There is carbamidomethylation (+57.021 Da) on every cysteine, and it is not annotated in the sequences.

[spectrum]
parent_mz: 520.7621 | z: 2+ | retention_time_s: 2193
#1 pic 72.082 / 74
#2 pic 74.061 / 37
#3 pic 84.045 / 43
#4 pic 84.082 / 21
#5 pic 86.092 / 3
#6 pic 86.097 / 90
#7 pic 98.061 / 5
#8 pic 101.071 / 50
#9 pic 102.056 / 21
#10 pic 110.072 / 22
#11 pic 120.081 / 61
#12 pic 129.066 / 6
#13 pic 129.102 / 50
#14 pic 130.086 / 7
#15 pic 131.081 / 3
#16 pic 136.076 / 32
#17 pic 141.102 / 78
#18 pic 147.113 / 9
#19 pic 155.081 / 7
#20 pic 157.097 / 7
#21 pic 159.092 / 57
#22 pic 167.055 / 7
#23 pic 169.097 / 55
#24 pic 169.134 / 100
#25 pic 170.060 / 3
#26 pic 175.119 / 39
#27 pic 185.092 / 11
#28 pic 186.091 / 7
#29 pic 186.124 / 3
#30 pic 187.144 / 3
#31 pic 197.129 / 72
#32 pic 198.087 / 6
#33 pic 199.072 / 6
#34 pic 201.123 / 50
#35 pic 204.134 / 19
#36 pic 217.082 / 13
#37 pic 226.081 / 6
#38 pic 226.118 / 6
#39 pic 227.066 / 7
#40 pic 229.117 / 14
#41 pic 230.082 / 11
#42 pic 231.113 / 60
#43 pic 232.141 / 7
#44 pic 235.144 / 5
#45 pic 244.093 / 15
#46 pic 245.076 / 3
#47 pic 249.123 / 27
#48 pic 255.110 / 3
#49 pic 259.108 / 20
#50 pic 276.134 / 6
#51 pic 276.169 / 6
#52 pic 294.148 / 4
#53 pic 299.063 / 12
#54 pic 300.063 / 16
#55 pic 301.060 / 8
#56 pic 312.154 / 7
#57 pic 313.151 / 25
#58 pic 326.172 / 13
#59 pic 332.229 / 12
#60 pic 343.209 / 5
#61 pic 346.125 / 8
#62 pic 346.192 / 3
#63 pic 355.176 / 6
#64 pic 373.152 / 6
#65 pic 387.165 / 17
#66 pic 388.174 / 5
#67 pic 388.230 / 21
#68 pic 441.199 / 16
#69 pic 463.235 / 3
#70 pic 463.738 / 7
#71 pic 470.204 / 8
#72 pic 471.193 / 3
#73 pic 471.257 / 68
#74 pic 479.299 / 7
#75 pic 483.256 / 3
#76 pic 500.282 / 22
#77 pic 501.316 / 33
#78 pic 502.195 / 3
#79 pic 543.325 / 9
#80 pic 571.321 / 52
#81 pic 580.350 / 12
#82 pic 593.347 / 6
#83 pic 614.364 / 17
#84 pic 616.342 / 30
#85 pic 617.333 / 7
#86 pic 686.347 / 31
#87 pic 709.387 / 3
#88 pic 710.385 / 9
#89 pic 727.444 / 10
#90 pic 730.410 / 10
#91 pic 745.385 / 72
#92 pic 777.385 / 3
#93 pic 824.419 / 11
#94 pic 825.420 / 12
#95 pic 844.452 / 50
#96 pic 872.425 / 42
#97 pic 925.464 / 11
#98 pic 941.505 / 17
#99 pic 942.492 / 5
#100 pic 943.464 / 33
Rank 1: PAWDAPVER
ID confidence: 0.99
PTMs: none | Molecular formula: C47H69N13O14 | Organism: Myxococcus xanthus | Residues whose order the peaks leave open: P6-E8
Marked peaks: 72.08 = V immonium, 84.05 = E-H2O immonium, 102.06 = E immonium, 141.10 = a_2, 159.09 = W immonium, 169.10 = b_2, 175.12 = y_1, 326.17 = internal-PVE, 355.18 = b_3, 373.15 = internal-AWD, 463.24 = y_8-H2O++, 470.20 = b_4, 483.26 = y_4-NH3, 500.28 = y_4, 571.32 = y_5, 686.35 = y_6, 872.43 = y_7, 943.46 = y_8

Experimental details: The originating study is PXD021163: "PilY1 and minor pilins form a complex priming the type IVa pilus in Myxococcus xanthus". Organism: Myxococcus xanthus DK 1622. The sample: strain: DK1622 derivative. The peptides result from digestion with trypsin. Data acquired on Q Exactive.